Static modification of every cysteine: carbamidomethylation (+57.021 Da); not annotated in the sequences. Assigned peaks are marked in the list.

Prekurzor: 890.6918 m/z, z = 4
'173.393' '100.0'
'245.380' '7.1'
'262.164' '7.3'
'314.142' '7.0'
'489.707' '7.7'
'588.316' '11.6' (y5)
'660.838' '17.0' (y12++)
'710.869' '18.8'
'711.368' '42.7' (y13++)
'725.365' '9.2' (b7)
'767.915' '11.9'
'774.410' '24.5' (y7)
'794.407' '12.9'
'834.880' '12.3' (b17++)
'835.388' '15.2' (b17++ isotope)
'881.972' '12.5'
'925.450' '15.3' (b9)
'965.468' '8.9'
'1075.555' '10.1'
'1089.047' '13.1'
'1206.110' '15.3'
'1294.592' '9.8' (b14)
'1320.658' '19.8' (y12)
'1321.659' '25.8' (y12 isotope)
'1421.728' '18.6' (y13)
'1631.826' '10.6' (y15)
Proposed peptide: KGGTAYFAEGPGASPNYIFPLTPSTNFSVDNLAR [90%]
Elemental formula: C162H239N41O50; Theoretical neutral mass: 3558.7419 Da; Precursor error: -1.1 ppm; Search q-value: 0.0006; Source protein: Periplasmic oligopeptide-binding protein (oppA, A0A0D8FXN5); Position in protein: 55-88; Organism: Ferrimicrobium acidiphilum

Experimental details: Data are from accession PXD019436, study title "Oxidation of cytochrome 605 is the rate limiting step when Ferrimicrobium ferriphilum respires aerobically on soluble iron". Sample from Ferrimicrobium acidiphilum DSM 19497. The sample: run type: fraction series; strain: DSM 19497; material: cells; fraction: basic reverse phase fraction 03. The digesting enzyme was trypsin. Note that the data were acquired on Orbitrap Fusion with HCD fragmentation.